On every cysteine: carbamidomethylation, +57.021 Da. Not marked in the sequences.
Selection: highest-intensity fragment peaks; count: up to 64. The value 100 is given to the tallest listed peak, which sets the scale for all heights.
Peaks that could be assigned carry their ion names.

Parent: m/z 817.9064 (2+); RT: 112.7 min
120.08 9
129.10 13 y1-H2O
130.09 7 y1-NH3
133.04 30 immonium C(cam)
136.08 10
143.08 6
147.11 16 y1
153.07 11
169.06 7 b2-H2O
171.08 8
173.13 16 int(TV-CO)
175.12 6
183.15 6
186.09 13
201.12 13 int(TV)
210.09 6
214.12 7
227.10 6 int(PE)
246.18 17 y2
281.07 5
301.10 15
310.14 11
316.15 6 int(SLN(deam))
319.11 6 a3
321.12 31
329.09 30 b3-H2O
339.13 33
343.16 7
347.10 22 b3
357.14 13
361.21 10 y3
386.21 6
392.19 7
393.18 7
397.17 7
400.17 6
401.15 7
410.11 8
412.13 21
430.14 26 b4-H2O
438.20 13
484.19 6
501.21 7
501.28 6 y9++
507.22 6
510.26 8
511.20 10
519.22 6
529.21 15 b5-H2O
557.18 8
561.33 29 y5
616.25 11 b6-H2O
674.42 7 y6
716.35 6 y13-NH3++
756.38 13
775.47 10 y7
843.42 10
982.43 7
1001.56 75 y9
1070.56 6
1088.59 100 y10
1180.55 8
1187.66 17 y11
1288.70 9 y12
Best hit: EGCTVSPETISLN(deam)VK, almost certain, 99%
Chemical formula: C68H115N17O27S; Precursor mass error: +6.9 ppm; Matched intensity: 58%; Bond coverage: 10 of 14; From protein: Dynamin-like GTPase OPA1, mitochondrial (OPA1, O60313); Residues: 373-387; Neutral mass: 1633.798 Da; Order not fixed by the main ion series: E1-C3, P7-E8, S11-L12

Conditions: The sample originates from Homo sapiens. The sample: method: Q Exactive, LC-MS/MS. Digestion protease: trypsin. The fragmentation method was HCD.